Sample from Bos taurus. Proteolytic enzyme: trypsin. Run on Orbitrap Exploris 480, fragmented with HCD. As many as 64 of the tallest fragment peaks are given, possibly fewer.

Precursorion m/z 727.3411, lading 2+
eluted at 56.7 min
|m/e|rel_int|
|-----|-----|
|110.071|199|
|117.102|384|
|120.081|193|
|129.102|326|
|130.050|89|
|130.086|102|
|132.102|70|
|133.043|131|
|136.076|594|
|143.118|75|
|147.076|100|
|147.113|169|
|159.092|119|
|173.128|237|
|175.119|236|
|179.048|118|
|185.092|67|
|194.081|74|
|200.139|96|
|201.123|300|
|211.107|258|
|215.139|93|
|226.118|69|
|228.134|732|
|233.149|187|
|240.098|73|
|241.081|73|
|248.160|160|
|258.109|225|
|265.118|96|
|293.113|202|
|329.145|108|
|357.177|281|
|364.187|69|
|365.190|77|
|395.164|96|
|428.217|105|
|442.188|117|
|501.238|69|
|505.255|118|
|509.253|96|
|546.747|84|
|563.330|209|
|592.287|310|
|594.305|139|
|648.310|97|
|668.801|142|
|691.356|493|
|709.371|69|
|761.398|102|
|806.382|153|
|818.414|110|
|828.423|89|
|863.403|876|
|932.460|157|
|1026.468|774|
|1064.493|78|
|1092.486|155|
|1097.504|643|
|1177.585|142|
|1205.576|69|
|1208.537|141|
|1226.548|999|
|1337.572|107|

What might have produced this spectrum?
{"VQEAYGDVSGLC(cam)R": 0.99}

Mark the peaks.
133.04  imm(C(cam))
136.08  imm(Y)
175.12  y1
200.14  a2
211.11  b2-NH3
228.13  b2
240.10  int QE-H2O
258.11  int QE
329.15  int QEA
357.18  b3
428.22  b4
505.26  y4
592.29  y5
668.80  y12-H2O++
691.36  y6
806.38  y7
863.40  y8
1026.47  y9
1097.50  y10
1208.54  y11-H2O
1226.55  y11
1337.57  y12-NH3

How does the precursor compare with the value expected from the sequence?
From the calculated m/z, 727.3406, an error of +0.6 ppm follows.